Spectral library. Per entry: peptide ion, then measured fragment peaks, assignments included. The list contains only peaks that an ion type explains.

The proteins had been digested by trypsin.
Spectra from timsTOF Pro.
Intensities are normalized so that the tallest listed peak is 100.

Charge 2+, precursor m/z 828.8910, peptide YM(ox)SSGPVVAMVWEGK
```
311.101	7.5% (b2)
467.153	4.0% (b4-H2O)
519.252	16.5% (y4)
542.193	9.4% (b5)
618.325	6.8% (y5)
664.828	3.2% (y13-H2O++)
738.350	9.1% (y14-H2O++)
749.363	10.0% (y6)
819.888	13.4% (p-H2O++)
837.373	3.9% (b8)
1115.589	10.3% (y10)
1172.607	9.7% (y11)
1259.638	3.9% (y12)
1656.767	100.0% (p)
```
Conf.: 0.99

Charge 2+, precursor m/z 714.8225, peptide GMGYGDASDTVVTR
```
336.115	2.6% (int(YGD))
375.233	11.8% (y3)
381.156	12.9% (a4)
393.139	1.9% (int(GYGD))
409.154	3.6% (b4)
474.300	6.1% (y4)
563.188	5.2% (b6-H2O)
575.349	23.3% (y5)
581.204	4.0% (b6)
583.280	4.0% (y11-H2O++)
652.233	2.8% (b7)
690.375	25.2% (y6)
777.405	54.2% (y7)
848.444	48.7% (y8)
963.468	33.0% (y9)
1002.486	8.1% (y10-H2O)
1020.489	100.0% (y10)
1183.551	7.9% (y11)
1240.579	12.4% (y12)
1428.636	13.1% (p)
```
Conf.: 0.99

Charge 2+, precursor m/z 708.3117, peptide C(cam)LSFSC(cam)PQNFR
```
246.125	32.6% (a2)
274.121	6.2% (b2)
322.185	5.5% (y2)
343.139	15.5% (b3-H2O)
361.150	21.3% (b3)
395.136	1.5% (int(FSC(cam)))
436.229	5.3% (y3)
482.170	3.0% (int(SFSC(cam)))
490.211	5.3% (b4-H2O)
547.256	1.6% (y4-NH3)
567.258	1.7% (a5)
577.241	2.0% (b5-H2O)
595.251	6.1% (b5)
644.314	8.8% (y5-NH3)
661.338	78.7% (y5)
699.301	8.7% (p-H2O++)
737.266	2.7% (b6-H2O)
804.340	4.2% (y6-NH3)
821.367	44.1% (y6)
908.400	70.8% (y7)
1055.467	46.4% (y8)
1124.488	8.5% (y9-H2O)
1142.499	100.0% (y9)
1255.587	3.8% (y10)
1415.619	4.9% (p)
```
Conf.: 0.99